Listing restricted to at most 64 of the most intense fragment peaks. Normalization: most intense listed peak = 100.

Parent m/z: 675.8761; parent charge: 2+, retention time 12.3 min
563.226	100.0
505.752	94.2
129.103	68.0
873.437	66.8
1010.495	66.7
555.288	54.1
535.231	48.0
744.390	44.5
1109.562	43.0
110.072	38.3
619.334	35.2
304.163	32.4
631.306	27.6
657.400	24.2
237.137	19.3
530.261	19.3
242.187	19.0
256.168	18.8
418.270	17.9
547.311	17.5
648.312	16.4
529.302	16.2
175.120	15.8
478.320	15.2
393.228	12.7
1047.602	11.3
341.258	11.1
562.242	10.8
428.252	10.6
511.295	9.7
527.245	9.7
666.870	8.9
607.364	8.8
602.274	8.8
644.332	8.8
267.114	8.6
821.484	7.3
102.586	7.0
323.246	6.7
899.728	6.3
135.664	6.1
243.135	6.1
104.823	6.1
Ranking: {"IKVHELTPEER": 0.99}
Modifications: none
Molecular formula: C59H99N17O19
Error: +5.4 ppm
Source protein: C4-dicarboxylate-binding protein DctP (SAMN02745219_01625, A0A1M6G534)
Protein positions: 299-309
Observed mass: 1349.738 Da
Annotated peaks: 175.120: y1 +R, 304.163: y2 +E, 530.261: y4 +PE, 631.306: y5 +T, 744.390: y6 +L, 873.437: y7 +E, 1010.495: y8 +H, 505.752: y8(2+), 1109.562: y9 +V, 555.288: y9(2+), 619.334: y10(2+) +K, 242.187: b2 +IK, 341.258: b3 +V, 478.320: b4 +H, 607.364: b5 +E, 821.484: b7 +LT, 1047.602: b9 +PE, 323.246: b3-H2O, 666.870: parent-H2O(2+), 237.137: internal VH, 243.135: internal EL, 110.072: Imm-H

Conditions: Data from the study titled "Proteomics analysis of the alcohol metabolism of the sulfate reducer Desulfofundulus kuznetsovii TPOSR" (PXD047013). Origin (species): Desulfofundulus sp. TPOSR. Sample details: strain: TPOSR (DSM 110707); genome: GCF_011393055.1; material: cells; treatment: methanol (20 mM) as electron donor; time: mid-exponential phase. The peptides result from digestion with trypsin. MS/MS on Orbitrap Exploris 480, fragmentation by HCD.